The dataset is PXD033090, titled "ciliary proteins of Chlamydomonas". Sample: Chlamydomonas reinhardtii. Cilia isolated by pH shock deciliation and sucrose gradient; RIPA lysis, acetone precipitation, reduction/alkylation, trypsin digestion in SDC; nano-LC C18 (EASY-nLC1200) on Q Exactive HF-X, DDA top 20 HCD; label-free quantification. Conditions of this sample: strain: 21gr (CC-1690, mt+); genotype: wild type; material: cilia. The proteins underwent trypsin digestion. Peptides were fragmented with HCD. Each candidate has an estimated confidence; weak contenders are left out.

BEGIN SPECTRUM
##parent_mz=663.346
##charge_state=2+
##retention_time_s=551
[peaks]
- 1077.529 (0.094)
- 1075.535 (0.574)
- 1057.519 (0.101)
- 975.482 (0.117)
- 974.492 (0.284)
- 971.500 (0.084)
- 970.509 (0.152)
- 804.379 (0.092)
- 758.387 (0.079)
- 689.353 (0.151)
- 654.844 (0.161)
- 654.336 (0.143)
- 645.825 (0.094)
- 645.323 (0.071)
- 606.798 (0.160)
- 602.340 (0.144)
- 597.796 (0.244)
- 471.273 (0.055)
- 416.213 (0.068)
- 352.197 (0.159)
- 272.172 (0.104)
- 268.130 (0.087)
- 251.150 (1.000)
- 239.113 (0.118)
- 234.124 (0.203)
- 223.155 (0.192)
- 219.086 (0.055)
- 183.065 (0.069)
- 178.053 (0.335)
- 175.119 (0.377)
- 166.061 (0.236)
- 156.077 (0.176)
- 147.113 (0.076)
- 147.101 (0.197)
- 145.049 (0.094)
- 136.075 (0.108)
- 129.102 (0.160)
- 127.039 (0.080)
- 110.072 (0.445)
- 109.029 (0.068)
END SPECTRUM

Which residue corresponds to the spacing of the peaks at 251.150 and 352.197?
Delta = 101.047; match: threonine (T) (residue mass 101.048).

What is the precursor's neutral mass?
M = (m/z − 1.00728) × 2 = 1324.677 Da.

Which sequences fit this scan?
#1 LHTGLDAAEKDR: almost certain, 99%

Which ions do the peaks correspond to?
175.12 y1, 689.35 y6, 804.38 y7, 974.49 y9, 1075.54 y10, 606.80 y11(2+), 251.15 b2, 352.20 b3, 1057.52 y10-18, 597.80 y11-18(2+), 223.16 a2, 654.34 precursor-18(2+), 239.11 internal HT, 110.07 Imm-H, 654.84 precursor-18(2+) iso1

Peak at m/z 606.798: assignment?
The peak at m/z 606.798 belongs to y11(2+), i.e. the last 11 residues (HTGLDAAEKDR), charge 2+.

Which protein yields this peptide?
EF-hand domain-containing protein (CHLRE_01g051050v5, A8HNF2), residues 117 to 128.

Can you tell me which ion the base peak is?
Ion: b2. m/z: 251.150. Corresponds to the first 2 residues (LH), charge 1+.